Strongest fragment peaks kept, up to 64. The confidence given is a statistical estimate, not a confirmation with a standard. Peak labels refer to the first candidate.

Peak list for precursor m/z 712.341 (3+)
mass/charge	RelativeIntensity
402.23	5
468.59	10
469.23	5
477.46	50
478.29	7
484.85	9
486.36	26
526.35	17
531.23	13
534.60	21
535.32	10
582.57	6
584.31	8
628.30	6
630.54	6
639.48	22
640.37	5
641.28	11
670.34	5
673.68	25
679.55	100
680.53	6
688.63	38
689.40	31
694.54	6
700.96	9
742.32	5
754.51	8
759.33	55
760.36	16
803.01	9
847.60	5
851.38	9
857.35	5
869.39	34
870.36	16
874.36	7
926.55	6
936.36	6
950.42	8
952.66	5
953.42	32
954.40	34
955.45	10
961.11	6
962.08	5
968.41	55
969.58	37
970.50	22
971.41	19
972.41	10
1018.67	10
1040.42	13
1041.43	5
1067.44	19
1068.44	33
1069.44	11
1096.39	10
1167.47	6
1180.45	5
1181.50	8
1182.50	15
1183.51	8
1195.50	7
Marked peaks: nothing assigned
Putative IDs: unknown
Observed mass: 2134.001 Da

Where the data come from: Digestion protease: trypsin. Setup: LTQ Orbitrap Velos, CID. Fragment masses are of low resolution, good to about 0.5 m/z.